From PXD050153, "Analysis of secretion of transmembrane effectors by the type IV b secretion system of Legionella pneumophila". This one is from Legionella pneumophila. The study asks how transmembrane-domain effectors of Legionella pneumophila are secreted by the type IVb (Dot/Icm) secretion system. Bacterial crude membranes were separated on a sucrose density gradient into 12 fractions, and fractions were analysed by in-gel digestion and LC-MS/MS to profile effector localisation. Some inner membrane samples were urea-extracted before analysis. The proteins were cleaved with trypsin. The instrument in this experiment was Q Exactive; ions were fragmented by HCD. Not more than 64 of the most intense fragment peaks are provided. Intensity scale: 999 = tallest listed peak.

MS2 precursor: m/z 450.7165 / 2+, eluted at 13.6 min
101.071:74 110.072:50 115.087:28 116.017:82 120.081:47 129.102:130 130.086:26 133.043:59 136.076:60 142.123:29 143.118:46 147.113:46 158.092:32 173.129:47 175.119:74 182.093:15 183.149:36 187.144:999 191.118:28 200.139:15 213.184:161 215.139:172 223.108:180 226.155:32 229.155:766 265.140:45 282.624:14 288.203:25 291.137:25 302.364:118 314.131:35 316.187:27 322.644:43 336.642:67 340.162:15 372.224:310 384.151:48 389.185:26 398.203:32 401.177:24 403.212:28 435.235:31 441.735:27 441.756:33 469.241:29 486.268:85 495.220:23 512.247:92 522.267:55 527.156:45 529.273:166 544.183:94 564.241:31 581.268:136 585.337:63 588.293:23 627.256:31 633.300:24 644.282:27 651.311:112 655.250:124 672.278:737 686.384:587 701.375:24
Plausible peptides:
* KPGDNC[+57.0215]PL: probable, 90%
Precursor error: +1.5 ppm; Bonds covered: 4 of 7; Measured neutral mass: 899.418 Da; Specificity: one end was not made by the enzyme
Fragment annotation:
ion	m/z
y2	229.155
b6	672.278
b6-17	655.250
PGDNC[+57.0215] internal	544.183
b5	512.247
b6^2	336.642
imm. C(cam)	133.043
PGDN internal	384.151
b4	398.203
b2	226.155
a6	644.282
y3	389.185
b5-17	495.220